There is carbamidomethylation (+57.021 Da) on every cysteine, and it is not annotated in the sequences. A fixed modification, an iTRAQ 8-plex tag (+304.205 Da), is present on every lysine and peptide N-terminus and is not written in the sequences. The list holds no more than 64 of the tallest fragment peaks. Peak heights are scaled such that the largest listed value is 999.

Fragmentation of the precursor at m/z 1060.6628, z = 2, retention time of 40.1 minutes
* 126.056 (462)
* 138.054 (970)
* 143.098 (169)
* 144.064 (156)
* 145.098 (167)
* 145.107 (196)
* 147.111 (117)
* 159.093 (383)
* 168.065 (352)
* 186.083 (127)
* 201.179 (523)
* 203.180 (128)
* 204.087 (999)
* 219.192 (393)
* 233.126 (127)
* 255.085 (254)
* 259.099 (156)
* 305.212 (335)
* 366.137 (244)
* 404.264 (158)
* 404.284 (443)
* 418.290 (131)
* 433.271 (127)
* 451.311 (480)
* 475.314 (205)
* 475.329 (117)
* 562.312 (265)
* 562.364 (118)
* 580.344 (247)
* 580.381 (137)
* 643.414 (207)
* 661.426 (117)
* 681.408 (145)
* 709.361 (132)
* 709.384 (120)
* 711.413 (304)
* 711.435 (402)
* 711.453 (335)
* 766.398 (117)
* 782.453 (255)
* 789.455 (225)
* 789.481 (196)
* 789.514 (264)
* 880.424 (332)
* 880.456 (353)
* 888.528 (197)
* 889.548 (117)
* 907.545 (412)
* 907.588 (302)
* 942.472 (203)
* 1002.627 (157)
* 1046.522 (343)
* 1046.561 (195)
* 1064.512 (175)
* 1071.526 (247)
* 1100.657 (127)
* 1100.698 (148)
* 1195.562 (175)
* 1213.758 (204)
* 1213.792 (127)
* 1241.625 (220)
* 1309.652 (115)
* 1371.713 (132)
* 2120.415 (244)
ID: VASVQVIVIPVPYK, 99%
Modified residues: only the fixed ones
Molecular formula: C87[13C]14H170N22[15N]2O24
Monoisotopic mass: 2119.3230 Da
Matched intensity: 19%
Bonds covered: 8 of 13
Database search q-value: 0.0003
Precursor neutral mass: 2119.311 Da
Residues whose order the peaks leave open: S3-V4, V6-V8, P10-V11, P12-Y13
Peaks accounted for: cleaved tag (305.212) | b1 (404.284) | y1 (451.311) | b2 (475.314) | b4-H2O (643.414) | b4 (661.426) | y3 (711.435) | b5 (789.481) | y5 (907.545) | b8 (1100.698) | b9 (1213.792)

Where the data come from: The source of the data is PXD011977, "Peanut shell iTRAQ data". Sample organism: Arachis hypogaea. Sample details: run type: fraction series; material: shell; extract: high-pH reversed-phase peptide fraction; itraq channels: mixed treatment conditions. Protease: trypsin. Source instrument: TripleTOF 5600.